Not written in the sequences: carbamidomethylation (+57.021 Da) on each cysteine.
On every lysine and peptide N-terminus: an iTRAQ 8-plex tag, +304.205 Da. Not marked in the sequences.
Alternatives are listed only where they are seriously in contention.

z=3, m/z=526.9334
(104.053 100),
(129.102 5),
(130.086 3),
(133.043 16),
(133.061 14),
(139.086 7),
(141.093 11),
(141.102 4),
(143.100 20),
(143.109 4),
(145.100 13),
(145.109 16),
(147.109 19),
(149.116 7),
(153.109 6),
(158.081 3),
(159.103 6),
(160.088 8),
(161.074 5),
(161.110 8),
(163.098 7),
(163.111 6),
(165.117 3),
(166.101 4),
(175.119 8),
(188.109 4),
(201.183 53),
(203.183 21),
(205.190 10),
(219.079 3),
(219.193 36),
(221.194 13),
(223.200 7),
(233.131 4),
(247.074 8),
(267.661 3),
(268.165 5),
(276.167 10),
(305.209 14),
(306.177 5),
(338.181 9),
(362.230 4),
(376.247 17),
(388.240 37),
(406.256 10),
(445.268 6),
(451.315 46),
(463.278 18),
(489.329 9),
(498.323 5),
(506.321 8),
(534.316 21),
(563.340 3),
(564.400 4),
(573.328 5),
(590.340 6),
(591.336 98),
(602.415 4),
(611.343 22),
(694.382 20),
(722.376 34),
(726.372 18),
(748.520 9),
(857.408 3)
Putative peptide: TGAGMMDCK
Confidence in the match: 0.99
Not ruled out: nothing close
Modifications: only the fixed ones | Formula: C50[13C]14H111N17[15N]2O20S3 | Matched intensity: 50% | Backbone bonds with an ion: 8 of 8 | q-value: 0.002 | Order not fixed by the main ion series: none
Marked peaks:
* 104.053 = immonium M
* 133.043 = immonium C(cam)
* 219.079 = internal MD-CO
* 247.074 = internal MD
* 305.209 = whole tag
* 306.177 = y2^2
* 406.256 = b1
* 445.268 = b2-H2O
* 451.315 = y1
* 463.278 = b2
* 506.321 = a3
* 534.316 = b3
* 563.340 = a4
* 573.328 = b4-H2O
* 591.336 = b4
* 611.343 = y2
* 694.382 = a5
* 722.376 = b5
* 726.372 = y3
* 857.408 = y4

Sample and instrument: Derived from Microcystis aeruginosa. The sample: strain: FACHB-905; material: cells; medium: BG-11 with varied phosphorus; time: 7 days; mixed conditions: phosphorus 5.4 mg/L (2 replicates), 0.054 mg/L (3 replicates), 0 mg/L (3 replicates); fraction: SCX fraction 8. Proteolysis was carried out with trypsin. Setup: Q Exactive HF, HCD.